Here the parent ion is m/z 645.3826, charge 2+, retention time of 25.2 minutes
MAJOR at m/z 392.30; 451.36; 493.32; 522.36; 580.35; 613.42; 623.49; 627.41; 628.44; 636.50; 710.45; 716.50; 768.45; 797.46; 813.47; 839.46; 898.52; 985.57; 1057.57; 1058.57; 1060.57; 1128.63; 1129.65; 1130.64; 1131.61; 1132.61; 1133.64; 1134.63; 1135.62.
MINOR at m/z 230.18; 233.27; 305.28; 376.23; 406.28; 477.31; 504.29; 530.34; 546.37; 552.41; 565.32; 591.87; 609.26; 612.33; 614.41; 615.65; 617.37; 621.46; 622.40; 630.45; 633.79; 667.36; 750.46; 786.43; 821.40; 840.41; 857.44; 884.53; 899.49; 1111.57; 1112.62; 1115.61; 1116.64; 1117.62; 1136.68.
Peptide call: (+304.21)-STSSTAK(+304.21)
How sure: very strong, 99%
Modifications: a TMTpro tag on the N-terminus and a TMTpro tag on K7 | Calculated monoisotopic mass: 1288.7484 Da | Precursor mass error: +1.8 ppm | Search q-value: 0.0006 | Protein: ALF transcription elongation factor 4 (Aff4, A0A8I6GGV9) | Protein positions: 858-864
Labelled peaks:
  392.30 b1
  451.36 y1
  493.32 b2
  504.29 y2-H2O
  522.36 y2
  552.41 a3
  580.35 b3
  623.49 y3
  636.50 parent-H2O^2
  667.36 b4
  710.45 y4
  750.46 b5-H2O
  768.45 b5
  797.46 y5
  821.40 b6-H2O
  839.46 b6
  840.41 b6+i
  898.52 y6
  899.49 y6+i

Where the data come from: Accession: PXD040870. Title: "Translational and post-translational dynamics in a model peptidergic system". The biological source of the sample is Rattus norvegicus. Proteome and phosphoproteome of rat supraoptic nucleus (neuronal cell bodies) and neurointermediate lobe (axonal terminals) were compared between control rats and rats water-deprived for 48 hours. Samples were TMTpro 16-plex labelled, pooled and fractionated by high pH reversed-phase chromatography before LC-MS/MS. Tissue lysed, trypsin digested, TMTpro 16-plex labelled and pooled; high pH reversed-phase fractionation (20 fractions) or TiO2/FeNTA phosphopeptide enrichment; nano-LC Orbitrap Fusion Lumos, SPS-MS3. Experimental condition: strain: Sprague Dawley; material: supraoptic nucleus (neuronal cell bodies); group: treatments mixed within TMT plex: control and 48 h water deprivation; fraction: 13. The proteins underwent trypsin digestion. The instrument in this experiment was Orbitrap Fusion Lumos; ions were fragmented by CID. Fragment masses are of low resolution, good to about 0.5 m/z.